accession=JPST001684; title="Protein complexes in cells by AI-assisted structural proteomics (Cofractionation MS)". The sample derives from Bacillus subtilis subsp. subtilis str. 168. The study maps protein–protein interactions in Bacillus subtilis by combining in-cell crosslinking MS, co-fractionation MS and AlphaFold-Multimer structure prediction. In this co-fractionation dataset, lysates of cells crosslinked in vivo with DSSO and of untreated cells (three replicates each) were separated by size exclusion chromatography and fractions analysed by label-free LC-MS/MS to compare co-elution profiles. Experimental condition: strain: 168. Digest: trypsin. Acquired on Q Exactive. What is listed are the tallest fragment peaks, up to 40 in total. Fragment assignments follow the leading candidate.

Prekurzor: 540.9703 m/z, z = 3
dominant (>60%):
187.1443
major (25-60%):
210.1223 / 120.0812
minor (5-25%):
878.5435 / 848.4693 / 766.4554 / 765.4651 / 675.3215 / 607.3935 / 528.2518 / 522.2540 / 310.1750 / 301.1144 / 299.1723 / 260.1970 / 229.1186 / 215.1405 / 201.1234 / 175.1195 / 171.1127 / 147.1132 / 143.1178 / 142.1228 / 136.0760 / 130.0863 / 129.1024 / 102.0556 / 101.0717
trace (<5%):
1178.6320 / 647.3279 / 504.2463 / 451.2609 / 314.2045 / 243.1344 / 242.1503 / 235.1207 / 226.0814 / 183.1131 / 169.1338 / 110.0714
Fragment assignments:
102.0556 → Imm-E
110.0714 → Imm-H
129.1024 → y(1)-H2O
130.0863 → y(1)-NH3
143.1178 → internal-IG-CO
147.1132 → y(1)
171.1127 → internal-IG
187.1443 → y(3)++
201.1234 → internal-VE-CO
215.1405 → b(2)
229.1186 → internal-VE
235.1207 → internal-PH
243.1344 → internal-EI
260.1970 → y(2)
301.1144 → internal-ENG
314.2045 → b(3)
607.3935 → y(5)
765.4651 → y(7)
878.5435 → y(8)
1178.6320 → y(11)
Putative peptide: TIVENGEIGTPHLLK
Est. probability: 99%
Alternatives: n/a
PTMs: none
Error: +0.5 ppm
Intensity explained: 60%
Source protein: Uncharacterized oxidoreductase YrbE (yrbE, O05389)
Location: 137-151
Species: Bacillus subtilis
Precursor neutral mass: 1619.889 Da
Order not shown by the fragments: T1-I2, N5-E7, G9-T10, P11-H12